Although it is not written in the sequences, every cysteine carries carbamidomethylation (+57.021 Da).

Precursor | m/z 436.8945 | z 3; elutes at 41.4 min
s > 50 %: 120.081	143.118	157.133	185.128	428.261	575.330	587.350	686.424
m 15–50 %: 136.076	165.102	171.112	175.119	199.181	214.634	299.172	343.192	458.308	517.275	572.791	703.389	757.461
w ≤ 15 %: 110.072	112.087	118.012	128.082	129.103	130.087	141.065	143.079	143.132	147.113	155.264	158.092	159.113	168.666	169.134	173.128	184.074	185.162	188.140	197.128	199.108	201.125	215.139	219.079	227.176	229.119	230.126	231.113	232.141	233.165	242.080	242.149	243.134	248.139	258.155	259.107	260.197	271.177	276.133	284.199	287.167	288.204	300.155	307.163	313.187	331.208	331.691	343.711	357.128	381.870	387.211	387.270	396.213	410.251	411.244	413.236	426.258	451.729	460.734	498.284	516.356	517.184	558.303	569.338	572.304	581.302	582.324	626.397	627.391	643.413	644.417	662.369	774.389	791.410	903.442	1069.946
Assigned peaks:
175.119 y1
258.155 y4++
662.369 y5
331.691 y5++
791.410 y6
396.213 y6++
460.734 y7++
517.275 y8++
581.302 y9++
276.133 b2
158.092 y1-NH3
411.244 y3-NH3
498.284 y4-NH3
774.389 y6-NH3
387.211 y6-H2O++
903.442 y7-NH3
451.729 y7-H2O++
572.304 y9-H2O++
572.791 y9-NH3++
259.107 b2-NH3
248.139 a2
112.087 immonium R-NH3
120.081 immonium F
Assignment: FQLEEFSPRR
How sure: very high, 99%
Calculated mass: 1307.6622 Da
Precursor mass error: -0.4 ppm
Measured neutral mass: 1307.662 Da

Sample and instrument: Species in the dataset: Homo sapiens and Mus musculus. Recorded for this sample: strain: C57BL/6; material: cerebellum; genotype: wild type; extract: whole tissue lysate (8 M urea); method: Orbitrap Exploris 480. Digest: trypsin. Fragmentation was carried out by HCD.